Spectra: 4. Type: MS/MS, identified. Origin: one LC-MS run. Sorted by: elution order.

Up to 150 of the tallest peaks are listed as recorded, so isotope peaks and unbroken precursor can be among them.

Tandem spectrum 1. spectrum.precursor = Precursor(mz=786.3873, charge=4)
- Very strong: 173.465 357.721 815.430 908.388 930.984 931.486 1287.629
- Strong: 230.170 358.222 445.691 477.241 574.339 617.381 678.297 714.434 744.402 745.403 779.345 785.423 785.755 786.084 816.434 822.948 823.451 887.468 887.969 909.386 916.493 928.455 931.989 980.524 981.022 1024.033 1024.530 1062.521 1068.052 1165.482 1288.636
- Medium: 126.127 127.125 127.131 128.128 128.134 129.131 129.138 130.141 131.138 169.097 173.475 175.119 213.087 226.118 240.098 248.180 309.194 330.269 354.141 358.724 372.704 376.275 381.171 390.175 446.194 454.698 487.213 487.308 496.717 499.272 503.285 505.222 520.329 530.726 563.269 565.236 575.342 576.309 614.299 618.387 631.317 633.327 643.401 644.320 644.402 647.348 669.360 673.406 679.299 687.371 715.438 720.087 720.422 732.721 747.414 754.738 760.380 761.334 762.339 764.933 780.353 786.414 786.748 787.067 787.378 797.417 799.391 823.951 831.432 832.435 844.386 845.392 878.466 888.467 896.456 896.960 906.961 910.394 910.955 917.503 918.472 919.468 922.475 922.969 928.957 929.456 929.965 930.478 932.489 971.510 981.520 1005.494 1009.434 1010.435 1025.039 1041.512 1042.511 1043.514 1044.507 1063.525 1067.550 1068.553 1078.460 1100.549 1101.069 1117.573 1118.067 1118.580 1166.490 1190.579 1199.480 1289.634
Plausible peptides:
1. (+229.16)-M(+15.99)ADDTETSSVSEK(+229.16)PQGSSSPAVGSASR (0.99)
Backbone bonds with an ion: 21 of 26
Marked peaks: 930.984: y17^2 | 931.486: y17^2 isotope | 1287.629: y14 | 908.388: b6 | 744.402: y8 | 779.345: b5 | 931.989: y17^2 2nd isotope | 230.170: tag ion | 1288.636: y14 isotope | 574.339: int SEK(+229.16) | 980.524: y18^2 | 981.022: y18^2 isotope | 822.948: y15^2 | 1024.530: y19^2 isotope | 887.468: y16^2 | 1165.482: b9-18 | 1024.033: y19^2 | 887.969: y16^2 isotope | 928.455: b13^2 | 678.297: b4 | 823.451: y15^2 isotope | 909.386: b6 isotope | 1068.052: y20^2 isotope | 745.403: y8 isotope | 477.241: y5 | 1062.521: y12 | 1067.550: y20^2 | 129.138: reporter | 127.131: reporter | 823.951: y15^2 2nd isotope | 928.957: b13^2 isotope | 932.489: y17^2 3rd isotope | 576.309: y6 | 844.386: b6-64 | 127.125: reporter | 128.128: reporter | 1166.490: b9-18 isotope | 888.467: y16^2 2nd isotope | 128.134: reporter | 1025.039: y19^2 2nd isotope | 981.520: y18^2 2nd isotope | 614.299: b4-64 | 761.334: b5-18 | 831.432: y9 | 1118.067: y21^2 | 372.704: y8^2 | 226.118: int PQ | 647.348: y7 | 126.127: reporter | 131.138: reporter | 918.472: y10 | 1289.634: y14 2nd isotope | 1063.525: y12 isotope | 1068.553: y20^2 2nd isotope | 130.141: reporter | 563.269: b3 | 487.308: int EK(+229.16) | 1009.434: b7 | 929.456: b13^2 2nd isotope | 910.394: b6 2nd isotope | 129.131: reporter | 1005.494: y11 | 169.097: int PA | 922.475: y17-17^2 | 780.353: b5 isotope | 1010.435: b7 isotope | 644.320: y14^2 | 499.272: b3-64 | 1078.460: b8-18 | 919.468: y10 isotope | 175.119: y1 | 762.339: b5-18 isotope | 929.965: b13^2 3rd isotope | 679.299: b4 isotope | 575.342: int SEK(+229.16) isotope | 922.969: y17-17^2 isotope | 878.466: y16-18^2 | 832.435: y9 isotope | 673.406: int VSEK(+229.16) | 971.510: y18-18^2 | 845.392: b6-64 isotope | 1190.579: y13

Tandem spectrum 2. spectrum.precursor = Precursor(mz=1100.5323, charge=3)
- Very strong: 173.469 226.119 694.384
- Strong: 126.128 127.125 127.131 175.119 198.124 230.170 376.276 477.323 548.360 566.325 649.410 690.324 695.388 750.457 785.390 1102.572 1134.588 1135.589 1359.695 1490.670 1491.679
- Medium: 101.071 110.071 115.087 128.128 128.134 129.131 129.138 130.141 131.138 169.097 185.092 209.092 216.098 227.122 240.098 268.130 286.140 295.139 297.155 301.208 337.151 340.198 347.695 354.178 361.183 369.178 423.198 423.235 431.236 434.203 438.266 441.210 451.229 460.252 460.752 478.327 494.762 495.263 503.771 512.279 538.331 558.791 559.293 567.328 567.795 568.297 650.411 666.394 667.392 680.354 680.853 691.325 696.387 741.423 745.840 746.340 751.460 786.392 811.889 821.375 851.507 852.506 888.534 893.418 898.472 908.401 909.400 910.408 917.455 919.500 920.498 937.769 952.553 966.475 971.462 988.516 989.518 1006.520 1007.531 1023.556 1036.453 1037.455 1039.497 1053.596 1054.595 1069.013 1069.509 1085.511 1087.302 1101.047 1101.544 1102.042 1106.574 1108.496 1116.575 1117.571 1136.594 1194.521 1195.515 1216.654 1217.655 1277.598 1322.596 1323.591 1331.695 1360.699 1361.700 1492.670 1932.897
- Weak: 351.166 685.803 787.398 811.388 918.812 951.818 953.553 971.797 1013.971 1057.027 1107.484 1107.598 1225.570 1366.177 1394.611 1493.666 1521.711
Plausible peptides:
1. (+229.16)-AHQQPQSQPQPQPQPAQSAQSMPTMADR (0.99)
Backbone bonds with an ion: 18 of 27
Marked peaks: 694.384: b4 | 1134.588: b8 | 690.324: y6 | 695.388: b4 isotope | 1490.670: y14 | 1135.589: b8 isotope | 230.170: tag ion | 1491.679: y14 isotope | 566.325: b3 | 127.131: reporter | 126.128: reporter | 1359.695: b10 | 175.119: y1 | 127.125: reporter | 129.138: reporter | 128.134: reporter | 1360.699: b10 isotope | 438.266: b2 | 1194.521: y11 | 451.229: int QPQP | 131.138: reporter | 128.128: reporter | 129.131: reporter | 130.141: reporter | 567.795: b8^2 | 919.500: b6 | 908.401: y8 | 297.155: int QPA | 691.325: y6 isotope | 666.394: a4 | 1195.515: y11 isotope | 1136.594: b8 2nd isotope | 988.516: b7-18 | 559.293: b8-18^2 isotope | 503.771: b7^2 | 1117.571: b8-17 | 347.695: b4^2 | 101.071: immonium Q | 1007.531: b7 isotope | 1036.453: y9 | 920.498: b6 isotope | 567.328: b3 isotope | 1116.575: b8-18 | 558.791: b8-18^2 | 1006.520: b7 | 441.210: int QPQS | 337.151: y6-17^2 | 460.252: b6^2 | 568.297: b8^2 isotope | 821.375: y7 | 1322.596: y12 | 301.208: b1 | 696.387: b4 2nd isotope | 1361.700: b10 2nd isotope | 989.518: b7-18 isotope | 680.354: b10^2 | 110.071: immonium H | 538.331: a3 | 909.400: y8 isotope | 680.853: b10^2 isotope | 745.840: y14^2 | 1037.455: y9 isotope | 1108.496: y10 isotope | 1331.695: a10 | 494.762: b7-18^2 | 910.408: y8 2nd isotope | 746.340: y14^2 isotope | 667.392: a4 isotope | 354.178: int QQP | 1323.591: y12 isotope | 361.183: y3 | 1107.484: y10

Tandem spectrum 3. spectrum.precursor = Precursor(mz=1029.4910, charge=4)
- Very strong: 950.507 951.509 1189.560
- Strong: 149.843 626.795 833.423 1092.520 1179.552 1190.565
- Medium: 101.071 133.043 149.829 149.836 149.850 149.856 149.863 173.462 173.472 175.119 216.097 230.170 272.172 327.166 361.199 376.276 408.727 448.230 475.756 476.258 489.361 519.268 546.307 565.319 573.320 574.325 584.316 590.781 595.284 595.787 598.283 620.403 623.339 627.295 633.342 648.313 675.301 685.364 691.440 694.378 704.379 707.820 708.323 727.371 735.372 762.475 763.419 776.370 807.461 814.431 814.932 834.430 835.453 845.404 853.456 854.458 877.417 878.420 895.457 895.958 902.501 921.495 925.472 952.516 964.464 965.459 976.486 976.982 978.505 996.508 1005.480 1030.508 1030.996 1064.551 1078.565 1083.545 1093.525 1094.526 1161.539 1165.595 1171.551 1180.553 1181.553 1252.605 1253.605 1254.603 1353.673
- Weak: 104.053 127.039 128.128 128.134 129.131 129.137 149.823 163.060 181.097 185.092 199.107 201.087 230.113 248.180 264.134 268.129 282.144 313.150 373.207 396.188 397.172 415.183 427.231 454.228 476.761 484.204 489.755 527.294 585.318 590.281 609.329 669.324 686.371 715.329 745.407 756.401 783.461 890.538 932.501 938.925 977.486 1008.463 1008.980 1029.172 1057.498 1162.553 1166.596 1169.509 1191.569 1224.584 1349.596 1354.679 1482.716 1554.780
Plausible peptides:
1. (+229.16)-GSTASAEMQSPTTATNEPSSPTQAAETSSQPPATGPSAPR (0.99)
Backbone bonds with an ion: 19 of 39
Marked peaks: 950.507: y10 | 951.509: y10 isotope | 1092.520: b9 | 833.423: b7 | 1179.552: b10 | 1093.525: b9 isotope | 964.464: b8 | 475.756: y10^2 | 834.430: b7 isotope | 853.456: y9 | 1180.553: b10 isotope | 952.516: y10 2nd isotope | 476.258: y10^2 isotope | 704.379: b6 | 1165.595: y12 | 1181.553: b10 2nd isotope | 584.316: y6 | 598.283: int PSSPTQ | 1161.539: b10-18 | 685.364: y7 | 965.459: b8 isotope | 1094.526: b9 2nd isotope | 633.342: b5 | 230.170: tag ion | 1353.673: y14 | 175.119: y1 | 546.307: b4 | 272.172: y2 | 854.458: y9 isotope | 1078.565: y11 | 327.166: int PTQ | 101.071: immonium Q | 129.137: reporter | 230.113: int ASA | 128.134: reporter | 756.401: y8 | 932.501: y10-18 | 1482.716: y15 | 1354.679: y14 isotope | 313.150: int QSP | 104.053: immonium M | 1166.596: y12 isotope | 527.294: y5 | 686.371: y7 isotope | 129.131: reporter | 585.318: y6 isotope | 476.761: y10^2 2nd isotope | 427.231: y9^2 | 128.128: reporter

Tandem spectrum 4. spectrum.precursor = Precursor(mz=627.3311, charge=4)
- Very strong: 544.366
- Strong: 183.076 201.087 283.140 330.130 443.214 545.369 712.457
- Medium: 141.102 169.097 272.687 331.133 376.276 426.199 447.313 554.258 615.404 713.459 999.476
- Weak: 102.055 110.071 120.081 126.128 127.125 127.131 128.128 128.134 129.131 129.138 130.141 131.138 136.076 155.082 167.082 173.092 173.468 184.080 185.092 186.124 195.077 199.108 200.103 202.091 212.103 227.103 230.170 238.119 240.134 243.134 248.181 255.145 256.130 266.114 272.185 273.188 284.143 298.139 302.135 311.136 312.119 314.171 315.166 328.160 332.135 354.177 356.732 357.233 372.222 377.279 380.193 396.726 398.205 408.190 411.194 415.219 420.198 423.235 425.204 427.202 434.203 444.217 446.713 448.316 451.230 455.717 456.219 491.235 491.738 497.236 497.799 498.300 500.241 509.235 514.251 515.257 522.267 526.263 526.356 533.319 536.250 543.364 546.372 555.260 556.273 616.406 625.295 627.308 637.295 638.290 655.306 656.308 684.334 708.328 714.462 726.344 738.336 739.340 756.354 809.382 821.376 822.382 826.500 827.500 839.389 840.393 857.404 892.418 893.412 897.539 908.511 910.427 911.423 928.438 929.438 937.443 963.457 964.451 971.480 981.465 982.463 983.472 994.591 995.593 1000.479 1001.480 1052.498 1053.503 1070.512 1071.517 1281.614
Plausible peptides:
1. (+42.01)-SAELAPEAQQTTTAAPANPAPAK(+229.16) (0.99)
Backbone bonds with an ion: 13 of 22
Marked peaks: 544.366: y3 | 330.130: b3 | 545.369: y3 isotope | 201.087: b2 | 283.140: int PAN | 443.214: b4 | 712.457: y5 | 183.076: b2-18 | 376.276: y1 | 272.687: y3^2 | 447.313: y2 | 169.097: int AP | 141.102: int AP-28 | 713.459: y5 isotope | 615.404: y4 | 331.133: b3 isotope | 426.199: int PEAQ | 554.258: int PEAQQ | 444.217: b4 isotope | 230.170: tag ion | 514.251: b5 | 273.188: y3^2 isotope | 298.139: int APE | 546.372: y3 2nd isotope | 284.143: int PAN isotope | 127.131: reporter | 126.128: reporter | 227.103: int PE | 131.138: reporter | 212.103: int NP | 127.125: reporter | 302.135: a3 | 354.177: int APAN | 128.134: reporter | 130.141: reporter | 377.279: y1 isotope | 128.128: reporter | 129.131: reporter | 451.230: int PANPA | 129.138: reporter | 380.193: int PANP | 314.171: int AEL | 312.119: b3-18 | 655.306: int PEAQQT | 994.591: y8 | 415.219: a4 | 202.091: b2 isotope | 448.316: y2 isotope | 497.799: y8^2 | 826.500: y6 | 356.732: y5^2 | 173.092: a2 | 714.462: y5 2nd isotope | 240.134: int AAP | 184.080: b2-18 isotope | 555.260: int PEAQQ isotope | 616.406: y4 isotope | 425.204: b4-18 | 498.300: y8^2 isotope | 199.108: int PE-28 | 243.134: int EL | 897.539: y7 | 526.356: y3-18 | 533.319: y9^2 | 515.257: b5 isotope | 102.055: a1 | 995.593: y8 isotope | 827.500: y6 isotope | 200.103: int AQ | 656.308: int PEAQQT isotope | 332.135: b3 2nd isotope | 427.202: int PEAQ isotope | 357.233: y5^2 isotope | 328.160: int AQQ

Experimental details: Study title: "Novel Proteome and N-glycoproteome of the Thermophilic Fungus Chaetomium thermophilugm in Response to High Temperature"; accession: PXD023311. Species sampled: Thermochaetoides thermophila. The sample: strain: CGMCC 3.17990; material: mycelium; medium: CCM medium; time: 3 days growth; temperature: 30, 50 and 55 °C mixed in one TMT set; fraction: 2. Digestion of the proteins employed trypsin. The fragmentation method was HCD, and the measurements were made on Q Exactive Plus.